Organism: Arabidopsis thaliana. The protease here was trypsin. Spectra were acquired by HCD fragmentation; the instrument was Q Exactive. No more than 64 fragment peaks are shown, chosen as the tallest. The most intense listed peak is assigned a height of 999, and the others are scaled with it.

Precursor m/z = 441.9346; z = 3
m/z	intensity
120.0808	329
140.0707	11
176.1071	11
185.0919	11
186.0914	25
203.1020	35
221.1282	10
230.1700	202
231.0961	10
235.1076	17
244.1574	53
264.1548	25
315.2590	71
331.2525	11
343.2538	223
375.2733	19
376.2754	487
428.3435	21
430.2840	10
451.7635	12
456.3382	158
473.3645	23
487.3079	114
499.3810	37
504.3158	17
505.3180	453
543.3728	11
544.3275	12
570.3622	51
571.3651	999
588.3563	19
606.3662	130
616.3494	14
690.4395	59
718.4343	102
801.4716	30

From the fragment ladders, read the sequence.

Precursor m/z 441.9346 at 3+ works out to 1322.782 Da neutral mass.

y-ion series, C-terminus onward, starting at 19.018 (water plus a proton):
y1 376.2754: +357.2576 = K(+229.16)
y2 505.3180: +129.0426 = E
y3 606.3662: +101.0482 = T
Difference between MH+ and the last y ion: 717.42 = an unresolved gap

The b ions, taken from the N-terminus, build up from a proton (1.007):
b1 343.2538: +342.2465 = L/I with the terminal +229.16
b2 456.3382: +113.0844 = L/I
b3 571.3651: +115.0269 = D
b4 718.4343: +147.0692 = F
Gap between the last b ion and the whole peptide (MH+, less water): 587.34 = an unresolved gap

Answer: the peptide is [+229.1629]-LLDFTEK[+229.1629], with calculated mass 1322.785 Da. Note that the steps do not separate L from I.

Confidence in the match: 99%
Explained peaks: 120.08 (imm(F)), 203.10 (internal TE-28), 230.17 (tag ion), 231.10 (internal TE), 244.16 (y(2)-18^2+), 315.26 (a(1)), 343.25 (b(1)), 376.28 (y(1)), 428.34 (a(2)), 456.34 (b(2)), 487.31 (y(2)-18), 505.32 (y(2)), 543.37 (a(3)), 571.37 (b(3)), 588.36 (y(3)-18), 606.37 (y(3)), 690.44 (a(4)), 718.43 (b(4)), 801.47 (b(5)-18)